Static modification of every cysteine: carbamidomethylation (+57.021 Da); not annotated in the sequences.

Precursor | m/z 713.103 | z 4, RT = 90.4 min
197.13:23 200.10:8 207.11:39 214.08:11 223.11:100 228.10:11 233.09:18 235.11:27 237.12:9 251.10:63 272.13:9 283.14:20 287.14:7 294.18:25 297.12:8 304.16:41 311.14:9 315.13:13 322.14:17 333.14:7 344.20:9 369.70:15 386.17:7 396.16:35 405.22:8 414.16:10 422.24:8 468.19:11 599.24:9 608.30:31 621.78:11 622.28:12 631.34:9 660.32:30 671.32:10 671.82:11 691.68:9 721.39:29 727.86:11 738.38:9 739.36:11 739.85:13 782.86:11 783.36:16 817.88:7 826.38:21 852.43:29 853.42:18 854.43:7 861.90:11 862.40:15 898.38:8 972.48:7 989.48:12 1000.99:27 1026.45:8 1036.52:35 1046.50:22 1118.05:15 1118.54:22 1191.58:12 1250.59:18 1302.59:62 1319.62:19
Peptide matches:
1) VGDPVFYAGSITRPGANSEYHLVDER | 0.90
Calculated monoisotopic mass: 2848.3780 Da | Cleavages seen: 8 of 25 | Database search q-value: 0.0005 | Protein match: Zinc-type alcohol dehydrogenase-like protein (Rmet_4370, Q1LF41) | Protein positions: 83-108 | Species: Cupriavidus metallidurans | Precursor neutral mass: 2848.383 Da
Explained peaks: y2 +ER at 304.16 | y5 +LVD at 631.34 | y17++ at 972.48 | y18++ +G at 1000.99 | y19++ +A at 1036.52 | y20++ +Y at 1118.05 | y21++ +F at 1191.58 | b3 +VGD at 272.13 | y2-NH3 at 287.14 | y20++ isotope at 1118.54

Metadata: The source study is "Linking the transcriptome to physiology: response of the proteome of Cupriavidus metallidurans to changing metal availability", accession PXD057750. Sample from Cupriavidus metallidurans CH34. Sample conditions: medium: Tris-buffered mineral salt medium with sodium gluconate. Proteolysis: trypsin. Instrument: Orbitrap Exploris 480; fragmentation: HCD.